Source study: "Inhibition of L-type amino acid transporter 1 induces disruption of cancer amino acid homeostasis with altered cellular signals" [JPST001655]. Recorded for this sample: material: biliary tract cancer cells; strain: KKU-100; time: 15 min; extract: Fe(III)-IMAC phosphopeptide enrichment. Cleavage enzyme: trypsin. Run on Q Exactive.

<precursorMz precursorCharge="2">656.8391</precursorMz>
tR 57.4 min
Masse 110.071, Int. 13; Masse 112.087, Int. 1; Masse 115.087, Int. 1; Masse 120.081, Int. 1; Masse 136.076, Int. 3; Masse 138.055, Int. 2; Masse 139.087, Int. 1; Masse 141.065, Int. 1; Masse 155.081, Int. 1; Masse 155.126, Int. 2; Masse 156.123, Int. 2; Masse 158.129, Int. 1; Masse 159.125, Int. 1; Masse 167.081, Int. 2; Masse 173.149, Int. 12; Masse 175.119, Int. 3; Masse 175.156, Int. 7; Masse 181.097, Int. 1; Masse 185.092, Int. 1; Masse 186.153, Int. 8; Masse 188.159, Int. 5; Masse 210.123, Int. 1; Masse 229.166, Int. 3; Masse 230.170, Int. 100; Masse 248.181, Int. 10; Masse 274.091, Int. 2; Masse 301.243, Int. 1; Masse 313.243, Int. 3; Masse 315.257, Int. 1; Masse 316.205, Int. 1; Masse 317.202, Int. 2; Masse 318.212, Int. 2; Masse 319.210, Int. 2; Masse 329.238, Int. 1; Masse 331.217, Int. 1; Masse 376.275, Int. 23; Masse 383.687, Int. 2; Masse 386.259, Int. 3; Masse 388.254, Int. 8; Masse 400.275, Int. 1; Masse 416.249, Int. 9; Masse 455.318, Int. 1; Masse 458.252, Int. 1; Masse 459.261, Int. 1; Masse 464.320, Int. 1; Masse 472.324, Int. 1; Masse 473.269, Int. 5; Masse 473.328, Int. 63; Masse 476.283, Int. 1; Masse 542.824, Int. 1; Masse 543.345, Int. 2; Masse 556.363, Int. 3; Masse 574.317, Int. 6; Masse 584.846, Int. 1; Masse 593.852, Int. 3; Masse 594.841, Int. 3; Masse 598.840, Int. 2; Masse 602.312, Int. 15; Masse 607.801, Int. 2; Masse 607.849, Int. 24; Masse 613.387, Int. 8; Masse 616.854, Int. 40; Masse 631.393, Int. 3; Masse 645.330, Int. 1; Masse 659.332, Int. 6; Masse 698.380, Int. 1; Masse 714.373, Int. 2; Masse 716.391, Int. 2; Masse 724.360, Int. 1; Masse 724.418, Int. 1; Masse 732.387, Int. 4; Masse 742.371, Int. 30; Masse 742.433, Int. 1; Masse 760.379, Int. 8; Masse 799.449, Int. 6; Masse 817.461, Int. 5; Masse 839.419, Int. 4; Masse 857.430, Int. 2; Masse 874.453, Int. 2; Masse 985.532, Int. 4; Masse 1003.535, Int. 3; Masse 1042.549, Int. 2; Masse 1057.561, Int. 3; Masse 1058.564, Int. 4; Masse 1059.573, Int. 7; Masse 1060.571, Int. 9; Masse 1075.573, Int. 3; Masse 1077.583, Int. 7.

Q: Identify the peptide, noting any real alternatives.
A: [TMT6plex]-WGEGT[Phospho]PK[TMT6plex] [99%]

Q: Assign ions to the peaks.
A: 376.28 (y1), 473.33 (y2), 416.25 (b1), 473.27 (b2), 602.31 (b3), 659.33 (b4), 455.32 (y2-H2O), 556.36 (y3-H3PO4), 613.39 (y4-H3PO4), 742.43 (y5-H3PO4), 799.45 (y6-H3PO4), 742.37 (b5-H3PO4), 839.42 (b6-H3PO4), 388.25 (a1), 574.32 (a3), 607.85 (p-H3PO4 2+), 230.17 (whole tag)